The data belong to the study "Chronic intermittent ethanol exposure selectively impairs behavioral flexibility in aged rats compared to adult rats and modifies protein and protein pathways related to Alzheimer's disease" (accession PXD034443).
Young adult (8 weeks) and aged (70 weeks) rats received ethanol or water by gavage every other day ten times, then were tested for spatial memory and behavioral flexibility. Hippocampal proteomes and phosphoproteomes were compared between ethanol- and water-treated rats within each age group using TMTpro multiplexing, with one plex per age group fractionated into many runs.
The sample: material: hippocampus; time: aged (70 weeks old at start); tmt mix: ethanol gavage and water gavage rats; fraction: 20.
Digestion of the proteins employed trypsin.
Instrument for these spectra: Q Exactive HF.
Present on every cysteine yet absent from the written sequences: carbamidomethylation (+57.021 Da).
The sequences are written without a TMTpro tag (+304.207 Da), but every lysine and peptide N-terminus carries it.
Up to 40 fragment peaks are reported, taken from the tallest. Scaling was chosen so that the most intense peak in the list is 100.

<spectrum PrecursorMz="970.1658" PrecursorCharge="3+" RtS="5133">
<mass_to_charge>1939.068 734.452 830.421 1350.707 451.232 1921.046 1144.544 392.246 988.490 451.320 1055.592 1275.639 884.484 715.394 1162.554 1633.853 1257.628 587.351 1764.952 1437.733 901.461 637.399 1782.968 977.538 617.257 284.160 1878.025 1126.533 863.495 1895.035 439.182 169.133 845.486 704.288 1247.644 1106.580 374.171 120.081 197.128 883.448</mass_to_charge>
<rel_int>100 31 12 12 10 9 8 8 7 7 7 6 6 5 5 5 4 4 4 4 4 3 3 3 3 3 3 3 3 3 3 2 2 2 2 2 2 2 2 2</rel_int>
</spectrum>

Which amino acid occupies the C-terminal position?
Lysine (K).

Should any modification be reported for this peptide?
Negative.

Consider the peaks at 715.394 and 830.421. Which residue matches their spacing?
The gap comes to 115.027. The residue that fits is aspartate (D), residue mass 115.027.

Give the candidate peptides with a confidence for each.
SPPEDASSSLPVSPFENEPWK, probability 0.99

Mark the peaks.
451.320 y1; 637.399 y2; 734.452 y3; 863.495 y4; 977.538 y5; 1106.580 y6; 1350.707 y8; 1437.733 y9; 1633.853 y11; 392.246 b1; 715.394 b4; 830.421 b5; 901.461 b6; 988.490 b7; 1162.554 b9; 1275.639 b10; 845.486 y4-H2O; 883.448 b6-H2O; 1144.544 b9-H2O; 1257.628 b10-H2O; 1247.644 a10; 169.133 int PV-CO; 197.128 int PV; 284.160 int PVS; 374.171 int PFE; 439.182 int PPED; 617.257 int PFENE; 120.081 immonium F

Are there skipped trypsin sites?
No site was missed.

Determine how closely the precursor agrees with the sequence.
Error in ppm: -1.1 (calculated m/z 970.1669).